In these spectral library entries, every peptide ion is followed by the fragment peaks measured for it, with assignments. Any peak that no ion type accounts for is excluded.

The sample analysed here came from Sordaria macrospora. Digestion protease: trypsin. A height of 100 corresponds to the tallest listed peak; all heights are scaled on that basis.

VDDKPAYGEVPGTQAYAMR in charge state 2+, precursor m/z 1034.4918
169.0966,4% "internal-PA"
175.1191,4% "y1+"
215.1025,3% "b2+"
244.1293,22% "internal-DK"
330.1300,8% "b3+"
332.1614,5% "internal-PAY"
359.1577,5% "internal-DDK"
377.1968,2% "y3+"
440.2157,3% "b4-H2O+"
458.2263,5% "b4+"
518.2248,9% "internal-PAYGE"
540.2612,1% "y4+"
555.2722,3% "b5+"
617.2899,8% "internal-PAYGEV"
626.3143,2% "b6+"
656.3082,1% "b13-H2O++"
789.3796,9% "b7+"
861.4206,4% "y16-NH3++"
897.4273,2% "y8+"
975.4478,3% "b9+"
976.4471,6% "y18-NH3++"
994.4775,100% "y9+"
1025.9885,3% "precursor-NH3++"
1046.5092,2% "a10+"
1056.4943,2% "b10-H2O+"
1057.4973,2% "b10-H2O+ iso1"
1074.5022,9% "b10+"
1093.5457,19% "y10+"
1222.5902,6% "y11+"
1279.6107,48% "y12+"
1442.6831,8% "y13+"
1513.7017,6% "y14+"
1593.7449,2% "y15-NH3+"
1610.7734,35% "y15+"
Confidence in the match: confident

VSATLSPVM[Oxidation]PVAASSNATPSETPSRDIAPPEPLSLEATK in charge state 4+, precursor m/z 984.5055
319.1975,2% "y3+"
341.1816,3% "b4-H2O+"
344.1638,12% "internal-PVM[Oxidation]"
359.1919,3% "b4+"
373.2079,4% "internal-SATL"
431.1950,5% "internal-SPVM[Oxidation]"
454.2658,5% "b5-H2O+"
472.2761,5% "b5+"
540.2872,4% "internal-PVM[Oxidation]PV"
541.2975,7% "b6-H2O+"
559.3088,4% "b6+"
611.3253,4% "internal-PVM[Oxidation]PVA"
648.3544,3% "y6+"
755.4272,3% "b8+"
858.4935,14% "y8+"
884.4558,6% "b9-H2O+"
902.4658,9% "b9+"
1084.5867,13% "y10+"
1098.5703,6% "b11+"
1168.6094,8% "y22++"
1181.6362,71% "y11+"
1252.6663,7% "y12+"
1377.6697,6% "b28++"
1820.9578,6% "y17+"
1922.0200,8% "y18+"
2138.0977,6% "y20+"
2217.1362,7% "y21-H2O+"
2235.1553,100% "y21+"
2407.2407,11% "y23+"
2521.2739,12% "y24+"
2608.3081,9% "y25+"
2695.3479,13% "y26+"
2748.3604,5% "y27-H2O+"
2819.3896,4% "y28-H2O+"
2837.3953,11% "y28+"
3015.5396,4% "y30-H2O+"
3033.5156,16% "y30+"
3358.6633,4% "y33-H2O+"
Confidence in the match: confident

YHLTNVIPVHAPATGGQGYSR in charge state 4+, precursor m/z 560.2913
175.1194,6% "y1+"
181.1079,5% "internal-HA-CO"
186.0870,2% "internal-GQ"
209.1034,18% "internal-HA"
237.1343,3% "internal-VH"
245.1240,5% "y2-NH3+"
251.1501,3% "internal-HL"
262.1511,13% "y2+"
273.1342,3% "a2+"
296.6445,3% "y5-H2O++"
301.1290,30% "b2+"
329.1825,2% "internal-LTN"
334.1868,16% "internal-PVH"
405.2243,22% "internal-PVHA"
414.2131,15% "b3+"
425.2142,12% "y3+"
428.2503,3% "internal-LTNV"
465.2076,3% "y4-NH3+"
482.2355,68% "y4+"
515.2590,3% "b4+"
593.2681,11% "y5-NH3+"
610.2944,8% "y5+"
611.2936,12% "b5-H2O+"
629.3041,28% "b5+"
650.2922,2% "y6-NH3+"
667.3125,10% "y6+"
700.3759,11% "a6+"
707.3051,3% "y7-NH3+"
710.3588,5% "b6-H2O+"
711.3499,11% "b6-NH3+"
724.3390,13% "y7+"
728.3713,100% "b6+"
805.4315,9% "y16++"
825.3889,4% "y8+"
841.4575,11% "b7+"
975.4629,6% "y10-H2O+"
976.4545,12% "y10-NH3+"
993.4722,87% "y10+"
1037.5653,2% "b9+"
1047.4919,5% "y11-NH3+"
1064.5101,26% "y11+"
1201.5674,9% "y12+"
1397.6868,7% "y14+"
Confidence in the match: confident